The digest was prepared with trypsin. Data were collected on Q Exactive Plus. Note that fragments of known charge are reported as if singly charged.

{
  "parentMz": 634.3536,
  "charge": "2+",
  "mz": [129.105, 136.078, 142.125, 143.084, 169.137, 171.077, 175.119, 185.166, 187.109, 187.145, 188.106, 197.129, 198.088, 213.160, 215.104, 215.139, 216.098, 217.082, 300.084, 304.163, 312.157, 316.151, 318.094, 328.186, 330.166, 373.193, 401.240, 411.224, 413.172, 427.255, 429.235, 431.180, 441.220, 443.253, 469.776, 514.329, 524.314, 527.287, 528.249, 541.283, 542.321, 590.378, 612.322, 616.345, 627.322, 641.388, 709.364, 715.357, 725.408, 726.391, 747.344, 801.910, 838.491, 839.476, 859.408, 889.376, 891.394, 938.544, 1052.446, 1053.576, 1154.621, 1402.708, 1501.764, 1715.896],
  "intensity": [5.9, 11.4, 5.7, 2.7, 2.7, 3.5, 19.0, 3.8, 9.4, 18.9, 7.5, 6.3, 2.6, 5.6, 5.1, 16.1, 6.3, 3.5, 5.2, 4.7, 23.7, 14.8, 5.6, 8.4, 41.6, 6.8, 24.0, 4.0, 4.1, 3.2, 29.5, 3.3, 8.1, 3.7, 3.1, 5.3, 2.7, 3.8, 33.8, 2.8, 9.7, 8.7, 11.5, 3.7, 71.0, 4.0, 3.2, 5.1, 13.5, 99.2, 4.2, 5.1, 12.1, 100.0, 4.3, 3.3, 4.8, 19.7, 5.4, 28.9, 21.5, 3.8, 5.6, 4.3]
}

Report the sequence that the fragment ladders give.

The precursor sits at m/z 634.3536 with charge 2+, so the neutral mass is 1266.693 Da.

y ions in order from the C-terminus, measured from water plus a proton (19.018):
y1 175.119: +156.101 = R
y2 304.163: +129.044 = E
y3 441.220: +137.057 = H
y4 528.249: +87.029 = S
y5 627.322: +99.073 = V
y6 726.391: +99.069 = V
y7 839.476: +113.085 = L/I
y8 938.544: +99.068 = V
y9 1053.576: +115.032 = D
y10 1154.621: +101.045 = T
Mass difference, last y ion to MH+: 113.08 = L/I

The b series goes from the N-terminus, and its starting value is a proton (1.007):
b2 215.139: +214.132 = a gap that may be L/I + T (this step gives no order)
b3 330.166: +115.027 = D
b4 429.235: +99.069 = V
b5 542.321: +113.086 = L/I
b6 641.388: +99.067 = V

Result: LTDVLVVSHER, 1266.693 Da (calculated). Caveat: nothing in these steps tells L from I.

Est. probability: 0.99
Peak assignments: {"175.119": "y1", "185.166": "int(VL-CO)", "187.109": "int(VS)", "187.145": "a2", "197.129": "b2-H2O", "213.160": "int(VL)", "215.104": "int(DV)", "215.139": "b2", "217.082": "int(TD)", "304.163": "y2", "312.157": "b3-H2O", "316.151": "int(TDV)", "328.186": "int(DVL)", "330.166": "b3", "401.240": "a4", "411.224": "b4-H2O", "427.255": "int(DVLV)", "429.235": "b4", "441.220": "y3", "469.776": "y8²⁺", "524.314": "b5-H2O", "527.287": "y9²⁺", "528.249": "y4", "542.321": "b5", "627.322": "y5", "641.388": "b6", "709.364": "y6-NH3", "726.391": "y6", "839.476": "y7", "938.544": "y8", "1053.576": "y9", "1154.621": "y10"}